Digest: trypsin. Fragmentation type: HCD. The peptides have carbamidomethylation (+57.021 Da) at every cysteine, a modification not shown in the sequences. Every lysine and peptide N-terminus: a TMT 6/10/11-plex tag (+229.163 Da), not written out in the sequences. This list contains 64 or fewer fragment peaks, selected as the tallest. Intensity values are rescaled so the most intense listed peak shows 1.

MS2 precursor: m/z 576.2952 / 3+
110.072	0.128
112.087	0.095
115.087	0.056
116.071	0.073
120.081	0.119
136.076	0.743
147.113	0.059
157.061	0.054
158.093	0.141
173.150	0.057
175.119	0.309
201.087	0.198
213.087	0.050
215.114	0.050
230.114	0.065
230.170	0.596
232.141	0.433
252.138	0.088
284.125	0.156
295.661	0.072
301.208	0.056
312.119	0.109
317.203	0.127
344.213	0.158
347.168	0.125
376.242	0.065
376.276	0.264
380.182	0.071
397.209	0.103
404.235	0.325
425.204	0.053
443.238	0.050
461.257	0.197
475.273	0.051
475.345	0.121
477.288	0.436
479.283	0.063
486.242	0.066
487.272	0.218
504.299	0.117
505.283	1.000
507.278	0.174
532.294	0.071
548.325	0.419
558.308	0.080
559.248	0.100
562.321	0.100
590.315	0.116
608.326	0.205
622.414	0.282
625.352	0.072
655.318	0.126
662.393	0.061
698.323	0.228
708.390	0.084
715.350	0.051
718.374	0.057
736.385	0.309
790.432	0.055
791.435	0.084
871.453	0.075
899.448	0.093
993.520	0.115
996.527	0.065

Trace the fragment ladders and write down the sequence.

At charge 3+, a precursor m/z of 576.2952 gives a neutral mass of 1725.864 Da.

The y series is read from the C-terminus and starts from water plus a proton (19.018):
y1 175.119: +156.101 = R
y2 232.141: +57.022 = G
y3 347.168: +115.027 = D
y(n) 715.350: +368.182 = an unread stretch
Last y ion to MH+: 1011.52 = an unread stretch

b series read N-terminus first; origin at a proton (1.007):
b1 344.213: +343.206 = N with the terminal +229.16
b2 507.278: +163.065 = Y
b3 608.326: +101.048 = T
b4 736.385: +128.059 = Q
b5 899.448: +163.063 = Y

Joining the ladders at b 899.448 and y 715.350: 113.08 = L/I

So far the sequence reads NYTQYL[368.182 Da]DGR, with masses in place of the unread parts. Each L may be isoleucine.

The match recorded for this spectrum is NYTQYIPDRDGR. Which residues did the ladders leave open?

- PDR: calculated 368.181, observed 368.182
The peptide's calculated mass is 1725.864 Da.

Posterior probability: 0.99
Marked peaks:
mz,ion
112.087,immonium R-NH3
136.076,immonium Y
158.093,y1-NH3+
175.119,y1+
215.114,y2-NH3+
230.170,tag ion
232.141,y2+
252.138,y4++
344.213,b1+
347.168,y3+
479.283,a2+
486.242,y4-NH3+
507.278,b2+
590.315,b3-H2O+
608.326,b3+
698.323,y6-NH3+
708.390,a4+
715.350,y6+
718.374,b4-H2O+
736.385,b4+
871.453,a5+
899.448,b5+